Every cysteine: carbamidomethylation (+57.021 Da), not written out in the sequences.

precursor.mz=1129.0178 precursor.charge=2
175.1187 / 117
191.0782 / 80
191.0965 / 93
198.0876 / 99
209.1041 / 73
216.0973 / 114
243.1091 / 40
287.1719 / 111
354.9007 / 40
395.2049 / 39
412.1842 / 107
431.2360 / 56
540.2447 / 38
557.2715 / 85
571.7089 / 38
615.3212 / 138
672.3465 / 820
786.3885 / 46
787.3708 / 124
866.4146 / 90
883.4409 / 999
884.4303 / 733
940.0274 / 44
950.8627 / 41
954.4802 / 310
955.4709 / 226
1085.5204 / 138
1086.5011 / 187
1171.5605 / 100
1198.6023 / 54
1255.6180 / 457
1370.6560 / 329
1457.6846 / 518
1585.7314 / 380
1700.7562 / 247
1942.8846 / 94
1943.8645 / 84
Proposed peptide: GSAVNQDGASN(+0.98)GLMAPNGPSQQR [0.99]
Modified residues: deamidation on N11 | Molecular formula: C89H145N31O36S | Calculated mass: 2256.0189 Da | Error: +0.9 ppm | Intensity explained: 72% | Bonds covered: 16 of 22 | Source protein: Phenolphthiocerol synthesis polyketide synthase type I Pks15/1 (SRIMR7_01755, A0ABY3YSW9) | Position in protein: 293-315 | Observed mass: 2256.021 Da
What each peak is:
- 175.1187: y1+
- 198.0876: b3-H2O+
- 216.0973: b3+
- 243.1091: int(NQ)
- 412.1842: b5-NH3+
- 431.2360: y3+
- 540.2447: b6-NH3+
- 557.2715: b6+
- 615.3212: y5+
- 672.3465: y6+
- 786.3885: y7+
- 866.4146: y8-NH3+
- 883.4409: y8+
- 954.4802: y9+
- 1085.5204: y10+
- 1198.6023: y11+
- 1255.6180: y12+
- 1370.6560: y13+
- 1457.6846: y14+
- 1585.7314: y16+
- 1700.7562: y17+
- 1942.8846: y19+

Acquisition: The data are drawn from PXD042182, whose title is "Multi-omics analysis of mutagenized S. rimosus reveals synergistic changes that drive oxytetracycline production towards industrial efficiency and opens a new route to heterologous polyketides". Sample origin: Streptomyces rimosus subsp. rimosus. Experimental condition: material: cells. The proteins had been digested by trypsin. Acquisition was done on Q Exactive HF. Fragment peaks have been charge-reduced to 1+ wherever their charge could be determined.